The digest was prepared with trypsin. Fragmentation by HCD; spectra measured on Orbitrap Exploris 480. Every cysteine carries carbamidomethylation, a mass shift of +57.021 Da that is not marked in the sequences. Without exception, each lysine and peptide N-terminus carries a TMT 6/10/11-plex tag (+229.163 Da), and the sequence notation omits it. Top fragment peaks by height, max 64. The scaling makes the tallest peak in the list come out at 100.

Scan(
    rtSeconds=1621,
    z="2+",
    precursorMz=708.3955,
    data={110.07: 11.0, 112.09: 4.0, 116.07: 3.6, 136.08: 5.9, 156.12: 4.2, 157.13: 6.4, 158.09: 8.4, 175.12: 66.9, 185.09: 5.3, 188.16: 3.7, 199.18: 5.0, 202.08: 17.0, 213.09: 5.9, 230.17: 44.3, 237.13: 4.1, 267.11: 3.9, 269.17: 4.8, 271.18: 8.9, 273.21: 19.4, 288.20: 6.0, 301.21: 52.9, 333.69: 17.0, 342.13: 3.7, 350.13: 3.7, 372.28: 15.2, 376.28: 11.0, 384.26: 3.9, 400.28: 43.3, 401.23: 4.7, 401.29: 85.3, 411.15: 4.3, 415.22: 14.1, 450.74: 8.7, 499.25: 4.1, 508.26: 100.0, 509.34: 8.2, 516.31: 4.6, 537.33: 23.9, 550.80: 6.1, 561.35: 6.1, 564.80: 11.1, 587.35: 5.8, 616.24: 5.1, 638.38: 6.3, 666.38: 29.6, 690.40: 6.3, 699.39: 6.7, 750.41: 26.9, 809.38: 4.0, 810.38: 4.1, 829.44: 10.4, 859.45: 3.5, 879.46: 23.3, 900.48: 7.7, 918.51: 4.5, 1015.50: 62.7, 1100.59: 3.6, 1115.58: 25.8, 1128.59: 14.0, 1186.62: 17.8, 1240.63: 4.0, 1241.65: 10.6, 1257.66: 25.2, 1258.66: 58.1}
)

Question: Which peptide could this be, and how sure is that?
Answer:
1. AVHEYADLLR - high

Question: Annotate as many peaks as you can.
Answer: H immonium (110.07); R-NH3 immonium (112.09); Y immonium (136.08); y1-NH3+ (158.09); y1+ (175.12); whole tag (230.17); internal VH (237.13); internal HE (267.11); y2-NH3+ (271.18); a1+ (273.21); y2+ (288.20); b1+ (301.21); internal YAD (350.13); a2+ (372.28); y3-NH3+ (384.26); b2+ (400.28); y3+ (401.29); b5++ (415.22); b6++ (450.74); b7-H2O++ (499.25); b7++ (508.26); a3+ (509.34); y4+ (516.31); b3+ (537.33); b8++ (564.80); y5+ (587.35); a4+ (638.38); b4+ (666.38); precursor-H2O++ (699.39); y6+ (750.41); b5+ (829.44); y7+ (879.46); b6+ (900.48); b7+ (1015.50); a8+ (1100.59); y9+ (1115.58); b8+ (1128.59)

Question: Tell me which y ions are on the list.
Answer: y1, y2, y3, y4, y5, y6, y7 and y9.

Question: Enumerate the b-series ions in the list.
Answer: b1, b2, b3, b4, b5, b6, b7 and b8.